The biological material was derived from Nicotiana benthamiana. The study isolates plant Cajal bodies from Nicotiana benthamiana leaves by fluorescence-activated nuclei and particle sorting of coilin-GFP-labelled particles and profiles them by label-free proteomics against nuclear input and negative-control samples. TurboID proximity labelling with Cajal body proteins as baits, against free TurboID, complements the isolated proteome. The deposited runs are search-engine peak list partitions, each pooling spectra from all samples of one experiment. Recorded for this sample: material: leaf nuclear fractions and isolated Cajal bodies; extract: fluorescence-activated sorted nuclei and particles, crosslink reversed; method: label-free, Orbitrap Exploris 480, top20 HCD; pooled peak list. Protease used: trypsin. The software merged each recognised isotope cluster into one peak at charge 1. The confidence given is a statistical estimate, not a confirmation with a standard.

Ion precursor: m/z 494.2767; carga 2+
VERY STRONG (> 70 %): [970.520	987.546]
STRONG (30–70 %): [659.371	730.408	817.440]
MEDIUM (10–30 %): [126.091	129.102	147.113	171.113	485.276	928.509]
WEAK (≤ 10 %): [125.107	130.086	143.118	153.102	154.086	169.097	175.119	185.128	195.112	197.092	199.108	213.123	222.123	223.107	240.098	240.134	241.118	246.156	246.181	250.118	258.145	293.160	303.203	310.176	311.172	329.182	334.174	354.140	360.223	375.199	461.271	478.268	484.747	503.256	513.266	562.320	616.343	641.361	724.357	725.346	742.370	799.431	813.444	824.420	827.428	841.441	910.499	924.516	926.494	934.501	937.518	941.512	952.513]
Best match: (ac)-KSAPTTGGVK
Match confidence: high, 90%
Calculated monoisotopic mass: 986.5397 Da | Precursor error: -0.8 ppm | Intensity explained: 61% | Residues whose order the peaks leave open: none
Matched peaks: y1+ 147.113 | y2+ 246.181 | y3+ 303.203 | y4+ 360.223 | y5+ 461.271 | y6+ 562.320 | y7+ 659.371 | y8+ 730.408 | y9+ 817.440 | b1+ 171.113 | b2+ 258.145 | b3+ 329.182 | b8+ 742.370 | b9+ 841.441 | y1-H2O+ 129.102 | y1-NH3+ 130.086 | y7-H2O+ 641.361 | y9-H2O+ 799.431 | b2-H2O+ 240.134 | b2-NH3+ 241.118 | b3-H2O+ 311.172 | b7-H2O++ 334.174 | b8-H2O+ 724.357 | b8-NH3+ 725.346 | b9-NH3+ 824.420 | a1+ 143.118 | a9+ 813.444 | precursor-H2O++ 485.276 | precursor+ 987.546 | AP internal 169.097 | PT internal 199.108 | PTTGGV internal 513.266